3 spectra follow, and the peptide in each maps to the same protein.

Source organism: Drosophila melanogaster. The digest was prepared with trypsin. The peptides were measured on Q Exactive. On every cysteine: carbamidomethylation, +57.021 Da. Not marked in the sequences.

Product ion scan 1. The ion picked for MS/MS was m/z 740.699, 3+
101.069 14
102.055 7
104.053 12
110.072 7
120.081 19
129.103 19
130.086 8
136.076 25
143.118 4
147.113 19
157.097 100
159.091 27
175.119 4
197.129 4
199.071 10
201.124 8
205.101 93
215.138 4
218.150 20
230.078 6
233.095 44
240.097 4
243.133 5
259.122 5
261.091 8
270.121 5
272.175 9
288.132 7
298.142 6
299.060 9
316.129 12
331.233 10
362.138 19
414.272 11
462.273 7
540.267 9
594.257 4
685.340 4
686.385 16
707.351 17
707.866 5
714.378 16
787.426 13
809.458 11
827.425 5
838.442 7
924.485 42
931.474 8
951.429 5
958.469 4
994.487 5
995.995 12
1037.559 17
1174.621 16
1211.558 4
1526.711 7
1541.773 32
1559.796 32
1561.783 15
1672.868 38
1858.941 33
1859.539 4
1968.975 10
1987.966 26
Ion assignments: 147.11: y1, 218.15: y2, 331.23: y3, 462.27: y4, 809.46: y7, 924.49: y8, 1037.56: y9, 1174.62: y10, 1559.80: y13, 1672.87: y14, 1858.94: y15, 1987.97: y16, 994.49: y16^2, 233.10: b2, 362.14: b3, 129.10: y1-H2O, 130.09: y1-NH3, 201.12: y2-NH3, 707.35: y12-NH3^2, 1541.77: y13-H2O, 205.10: a2, 215.14: int. IE-CO, 243.13: int. IE, 261.09: int. ME, 288.13: int. EW-CO, 316.13: int. EW, 101.07: immonium Q, 102.06: immonium E, 104.05: immonium M, 110.07: immonium H, 120.08: immonium F, 159.09: immonium W
Call: TMEWIEQQHLN[+0.9840]SFLMIAK
How sure: confident, 99%

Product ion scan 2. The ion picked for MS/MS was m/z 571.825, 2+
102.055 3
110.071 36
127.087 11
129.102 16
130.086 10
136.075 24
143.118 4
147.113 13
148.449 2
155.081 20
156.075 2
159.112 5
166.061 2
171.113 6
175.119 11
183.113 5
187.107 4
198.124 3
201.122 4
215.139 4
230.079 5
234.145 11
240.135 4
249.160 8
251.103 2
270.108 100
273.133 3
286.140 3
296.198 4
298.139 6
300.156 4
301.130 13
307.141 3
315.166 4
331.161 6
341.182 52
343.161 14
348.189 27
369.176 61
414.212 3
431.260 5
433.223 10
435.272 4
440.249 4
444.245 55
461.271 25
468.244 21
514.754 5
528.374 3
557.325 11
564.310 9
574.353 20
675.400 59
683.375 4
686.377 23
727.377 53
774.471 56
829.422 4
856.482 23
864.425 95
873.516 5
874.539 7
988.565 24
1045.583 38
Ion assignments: 147.11: y1, 234.15: y2, 348.19: y3, 461.27: y4, 574.35: y5, 675.40: y6, 774.47: y7, 988.57: y9, 1045.58: y10, 155.08: b2, 270.11: b3, 369.18: b4, 468.24: b5, 129.10: y1-H2O, 130.09: y1-NH3, 331.16: y3-NH3, 444.25: y4-NH3, 557.33: y5-NH3, 127.09: a2, 341.18: a4, 440.25: a5, 183.11: int. VT-H2O, 201.12: int. VT, 215.14: int. TL, 315.17: int. LNS
Call: PGDVVTLLNSK
How sure: confident, 99%

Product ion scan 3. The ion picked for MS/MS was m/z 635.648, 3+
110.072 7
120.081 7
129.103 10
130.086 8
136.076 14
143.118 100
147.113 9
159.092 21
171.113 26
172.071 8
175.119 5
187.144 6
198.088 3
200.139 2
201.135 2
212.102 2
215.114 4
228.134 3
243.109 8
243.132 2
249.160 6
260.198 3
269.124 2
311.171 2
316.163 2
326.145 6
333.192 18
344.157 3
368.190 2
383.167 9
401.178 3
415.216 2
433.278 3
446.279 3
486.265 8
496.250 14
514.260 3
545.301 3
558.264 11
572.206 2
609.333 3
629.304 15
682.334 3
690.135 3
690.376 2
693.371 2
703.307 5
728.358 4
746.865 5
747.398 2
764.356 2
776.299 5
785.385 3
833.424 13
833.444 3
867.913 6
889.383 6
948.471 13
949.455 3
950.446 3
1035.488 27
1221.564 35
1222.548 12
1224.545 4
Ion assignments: 147.11: y1, 333.19: y2, 446.28: y3, 609.33: y4, 833.42: y6, 948.47: y7, 1035.49: y8, 1221.56: y9, 746.87: y12^2, 867.91: y16^2, 171.11: b2, 228.13: b3, 514.26: b7, 129.10: y1-H2O, 130.09: y1-NH3, 316.16: y2-NH3, 496.25: b7-H2O, 143.12: a2, 200.14: a3, 486.27: a7, 172.07: int. GGG, 243.11: int. GGGA, 110.07: immonium H, 136.08: immonium Y, 159.09: immonium W
Call: AVGGGATGIWSN[+0.9840]SHYIWK
How sure: confident, 98%

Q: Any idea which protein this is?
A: Cytosol aminopeptidase (S-Lap3, Q961W5).

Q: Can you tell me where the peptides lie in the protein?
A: TMEWIEQQHLNSFLMIAK (248-265), PGDVVTLLNSK (357-367), AVGGGATGIWSNSHYIWK (411-428).

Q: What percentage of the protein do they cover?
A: 47 of 535 amino acid residues (9%).